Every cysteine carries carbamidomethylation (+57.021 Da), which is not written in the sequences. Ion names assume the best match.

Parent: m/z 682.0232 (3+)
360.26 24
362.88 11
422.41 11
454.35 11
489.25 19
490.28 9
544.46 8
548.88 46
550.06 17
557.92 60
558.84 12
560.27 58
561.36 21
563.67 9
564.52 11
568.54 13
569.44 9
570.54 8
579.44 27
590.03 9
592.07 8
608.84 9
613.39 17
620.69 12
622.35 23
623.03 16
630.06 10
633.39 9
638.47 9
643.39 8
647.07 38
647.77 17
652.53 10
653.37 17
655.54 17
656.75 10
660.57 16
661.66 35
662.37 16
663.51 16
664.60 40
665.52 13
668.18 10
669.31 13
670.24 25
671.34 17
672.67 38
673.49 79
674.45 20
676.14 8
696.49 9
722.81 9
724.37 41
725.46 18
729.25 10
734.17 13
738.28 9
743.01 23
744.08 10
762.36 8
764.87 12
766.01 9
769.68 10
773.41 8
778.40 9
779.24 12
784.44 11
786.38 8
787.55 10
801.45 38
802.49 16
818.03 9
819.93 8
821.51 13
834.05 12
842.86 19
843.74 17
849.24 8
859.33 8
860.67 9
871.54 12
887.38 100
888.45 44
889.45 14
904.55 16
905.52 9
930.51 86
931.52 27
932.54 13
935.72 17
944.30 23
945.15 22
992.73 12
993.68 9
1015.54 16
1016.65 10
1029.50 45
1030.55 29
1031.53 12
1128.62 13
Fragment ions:
y3: 360.26
b7++: 362.88
b4: 454.35
y4: 489.25
b10-H2O++: 548.88
b10++: 557.92
y5: 560.27
y5 iso1: 561.36
y10++: 579.44
b11++: 622.35
b6: 653.37
y6: 673.49
y6 iso1: 674.45
p-H2O+++: 676.14
y12++: 696.49
b7: 724.37
b7 iso1: 725.46
b13++: 743.01
b14++: 778.40
y7-NH3: 784.44
y7: 801.45
y7 iso1: 802.49
a8: 859.33
y15++: 860.67
b16++: 871.54
b8: 887.38
b8 iso1: 888.45
y8: 930.51
y8 iso1: 931.52
b17++ or y17-H2O++: 935.72
b9: 1015.54
b9 iso1: 1016.65
y9: 1029.50
y9 iso1: 1030.55
Proposed peptide: RPAEAQAYKVEQLAEGQR (secure, 99%)
PTMs: none
Error: -1.0 ppm
Matched intensity: 52%
Cleavages seen: 13 of 17
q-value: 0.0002
Observed mass: 2043.048 Da

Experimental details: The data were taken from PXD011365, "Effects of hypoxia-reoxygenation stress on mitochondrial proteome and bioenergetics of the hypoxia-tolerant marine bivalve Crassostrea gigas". The sample analysed here came from Magallana gigas. Experimental condition: material: gill mitochondria; extract: phosphoprotein-enriched mitochondrial proteins. Enzyme: trypsin. Low-resolution MS/MS; allow 0.5 m/z on fragment masses.